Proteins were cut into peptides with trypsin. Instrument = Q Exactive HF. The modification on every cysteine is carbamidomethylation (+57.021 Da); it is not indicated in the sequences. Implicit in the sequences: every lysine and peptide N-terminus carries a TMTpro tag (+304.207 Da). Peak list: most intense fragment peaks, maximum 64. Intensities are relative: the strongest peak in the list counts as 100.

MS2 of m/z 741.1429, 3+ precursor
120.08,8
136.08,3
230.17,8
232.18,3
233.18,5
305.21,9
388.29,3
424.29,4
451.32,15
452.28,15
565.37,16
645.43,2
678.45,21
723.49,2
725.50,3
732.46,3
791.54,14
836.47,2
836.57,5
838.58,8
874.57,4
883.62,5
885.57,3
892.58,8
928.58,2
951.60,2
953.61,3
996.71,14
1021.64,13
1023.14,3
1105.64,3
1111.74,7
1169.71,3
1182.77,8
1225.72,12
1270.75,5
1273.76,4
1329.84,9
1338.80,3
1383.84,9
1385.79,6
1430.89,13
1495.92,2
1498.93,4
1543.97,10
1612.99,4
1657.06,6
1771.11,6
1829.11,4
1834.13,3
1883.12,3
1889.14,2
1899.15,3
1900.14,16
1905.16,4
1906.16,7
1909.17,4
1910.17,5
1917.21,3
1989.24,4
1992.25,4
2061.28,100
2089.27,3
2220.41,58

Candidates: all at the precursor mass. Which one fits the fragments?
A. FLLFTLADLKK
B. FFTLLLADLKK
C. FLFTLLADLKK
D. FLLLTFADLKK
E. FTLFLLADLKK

Option: D; peptide: FLLLTFADLKK. The matched b and y ions number 14 for A, 10 for B, 12 for C, 18 for D and 10 for E.

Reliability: near certain
Assignments:
  120.08 immonium F
  305.21 tag ion
  424.29 a1+
  451.32 y1+
  452.28 b1+
  565.37 b2+
  678.45 b3+
  732.46 int(ADLK)
  791.54 b4+
  874.57 b5-H2O+
  883.62 y2+
  885.57 y10++
  892.58 b5+
  996.71 y3+
  1021.64 b6-H2O+
  1111.74 y4+
  1182.77 y5+
  1225.72 b8+
  1329.84 y6+
  1338.80 b9+
  1430.89 y7+
  1543.97 y8+
  1657.06 y9+
  1771.11 b10+